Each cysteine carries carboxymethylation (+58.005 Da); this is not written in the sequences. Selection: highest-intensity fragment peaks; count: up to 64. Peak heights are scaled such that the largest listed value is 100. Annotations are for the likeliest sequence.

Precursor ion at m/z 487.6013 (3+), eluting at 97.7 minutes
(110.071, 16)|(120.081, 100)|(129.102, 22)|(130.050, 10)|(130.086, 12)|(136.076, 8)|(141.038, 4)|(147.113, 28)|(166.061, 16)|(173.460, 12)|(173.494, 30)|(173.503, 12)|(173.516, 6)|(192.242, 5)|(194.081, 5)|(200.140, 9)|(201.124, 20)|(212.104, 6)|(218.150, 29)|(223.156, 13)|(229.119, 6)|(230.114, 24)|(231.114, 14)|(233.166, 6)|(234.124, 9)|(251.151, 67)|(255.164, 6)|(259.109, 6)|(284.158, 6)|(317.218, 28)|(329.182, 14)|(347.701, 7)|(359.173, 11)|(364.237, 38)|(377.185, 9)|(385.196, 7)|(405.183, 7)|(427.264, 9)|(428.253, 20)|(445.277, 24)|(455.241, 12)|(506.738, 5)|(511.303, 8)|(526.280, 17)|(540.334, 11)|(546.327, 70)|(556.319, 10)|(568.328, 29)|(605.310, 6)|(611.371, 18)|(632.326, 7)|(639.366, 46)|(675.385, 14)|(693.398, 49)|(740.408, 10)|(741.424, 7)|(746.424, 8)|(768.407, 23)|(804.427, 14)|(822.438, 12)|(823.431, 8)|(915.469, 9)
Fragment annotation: 110.071 = H immonium, 120.081 = F immonium, 129.102 = y1-H2O, 130.086 = y1-NH3, 147.113 = y1, 200.140 = y2-H2O, 201.124 = y2-NH3, 212.104 = internal-TQ-H2O, 218.150 = y2, 223.156 = a2, 230.114 = internal-TQ, 251.151 = b2, 317.218 = y3, 329.182 = internal-TQV, 359.173 = internal-FTQ-H2O, 364.237 = b3, 377.185 = internal-FTQ, 427.264 = y4-H2O, 428.253 = y4-NH3, 445.277 = y4, 455.241 = internal-HLFG, 511.303 = b4, 540.334 = a5, 546.327 = y5, 568.328 = b5, 611.371 = a6, 639.366 = b6, 675.385 = y6-H2O, 693.398 = y6, 740.408 = a7, 768.407 = b7, 804.427 = y7-H2O, 822.438 = y7, 915.469 = b8
Candidates, best first:
1. IHLFGAEFTQVAK (secure)
Mods: none; Calculated monoisotopic mass: 1459.7823 Da; Precursor error: -0.2 ppm; Share of listed intensity explained: 77%; Bond coverage: 11 of 12; From protein: Rho GTPase-activating protein 29 (ARHGAP29, Q52LW3); Location: 666-678; Organism: Homo sapiens; Observed mass: 1459.782 Da

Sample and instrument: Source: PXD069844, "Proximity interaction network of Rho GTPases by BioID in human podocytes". Sample organism: Homo sapiens. Experimental condition: material: immortalized podocytes, streptavidin pulldown; treatment: BioID bait Rac1; genotype: nucleotide-free mutant. Protease: trypsin. Data were collected on Orbitrap Fusion.